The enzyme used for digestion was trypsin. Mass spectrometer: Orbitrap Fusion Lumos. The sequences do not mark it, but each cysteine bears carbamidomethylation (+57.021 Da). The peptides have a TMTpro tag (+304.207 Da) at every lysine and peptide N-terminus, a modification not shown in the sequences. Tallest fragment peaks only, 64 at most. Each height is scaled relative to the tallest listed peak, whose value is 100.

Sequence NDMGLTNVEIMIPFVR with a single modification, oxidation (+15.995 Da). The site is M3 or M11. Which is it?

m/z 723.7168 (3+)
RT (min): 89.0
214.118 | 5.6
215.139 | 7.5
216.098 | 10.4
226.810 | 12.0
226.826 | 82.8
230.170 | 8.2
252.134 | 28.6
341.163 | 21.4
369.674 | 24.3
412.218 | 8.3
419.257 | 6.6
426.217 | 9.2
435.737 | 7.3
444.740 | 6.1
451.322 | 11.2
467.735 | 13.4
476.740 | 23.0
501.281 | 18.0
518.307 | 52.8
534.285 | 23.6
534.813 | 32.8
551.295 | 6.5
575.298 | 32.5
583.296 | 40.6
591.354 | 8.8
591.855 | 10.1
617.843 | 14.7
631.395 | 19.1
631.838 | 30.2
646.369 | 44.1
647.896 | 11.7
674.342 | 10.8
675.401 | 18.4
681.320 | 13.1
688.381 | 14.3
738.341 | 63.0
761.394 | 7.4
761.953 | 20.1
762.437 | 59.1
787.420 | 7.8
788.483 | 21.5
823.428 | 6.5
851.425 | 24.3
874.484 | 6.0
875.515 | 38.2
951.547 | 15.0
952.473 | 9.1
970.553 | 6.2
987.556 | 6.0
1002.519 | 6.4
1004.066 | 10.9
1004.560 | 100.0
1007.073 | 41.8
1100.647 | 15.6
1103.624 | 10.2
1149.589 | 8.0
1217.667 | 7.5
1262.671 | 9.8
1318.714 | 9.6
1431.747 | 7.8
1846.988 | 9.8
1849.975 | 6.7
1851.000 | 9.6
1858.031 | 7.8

ion(s): b4 at 738.341, y6 at 762.437 and y8 at 1004.560 | fits: M3 | does not fit: M11. Site = M3; peptide = NDM(ox)GLTNVEIMIPFVR.

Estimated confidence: 99%
Annotation: 1004.560 -> y8 | 738.341 -> b4 | 762.437 -> y6 | 518.307 -> y4 | 875.515 -> y7 | 851.425 -> b5 | 534.285 -> b2 | 631.395 -> y5 | 501.281 -> y4-NH3 | 681.320 -> b3 | 674.342 -> b4-CH4SO | 1103.624 -> y9 | 1318.714 -> y11 | 952.473 -> b6 | 1217.667 -> y10 | 419.257 -> b1 | 823.428 -> a5 | 1002.519 -> b7-CH4SO